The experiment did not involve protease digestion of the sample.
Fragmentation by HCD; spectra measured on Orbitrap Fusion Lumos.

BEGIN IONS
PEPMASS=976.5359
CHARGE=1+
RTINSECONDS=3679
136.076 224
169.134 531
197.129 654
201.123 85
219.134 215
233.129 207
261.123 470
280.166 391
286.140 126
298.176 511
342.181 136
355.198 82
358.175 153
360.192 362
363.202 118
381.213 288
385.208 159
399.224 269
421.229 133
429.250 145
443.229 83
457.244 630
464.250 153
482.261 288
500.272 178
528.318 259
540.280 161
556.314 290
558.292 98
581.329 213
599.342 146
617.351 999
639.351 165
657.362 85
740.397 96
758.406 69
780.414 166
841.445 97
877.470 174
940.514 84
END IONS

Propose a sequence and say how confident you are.
1) VPYPVTTTV (99%)

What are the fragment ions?
219.134 = y2; 421.229 = y4; 617.351 = y6; 780.414 = y7; 877.470 = y8; 197.129 = b2; 360.192 = b3; 457.244 = b4; 556.314 = b5; 657.362 = b6; 758.406 = b7; 201.123 = y2-H2O; 599.342 = y6-H2O; 639.351 = b6-H2O; 740.397 = b7-H2O; 841.445 = b8-H2O; 169.134 = a2; 429.250 = a4; 528.318 = a5; 233.129 = int. PY-CO; 261.123 = int. PY; 280.166 = int. PVT-H2O; 298.176 = int. PVT; 358.175 = int. PYP; 399.224 = int. PVTT; 500.272 = int. PVTTT; 558.292 = int. PYPVT; 136.076 = immonium Y

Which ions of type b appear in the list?
b2, b3, b4, b5, b6 and b7.

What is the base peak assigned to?
Peak at m/z 617.351, assigned y6: the last 6 residues (PVTTTV), charge 1+.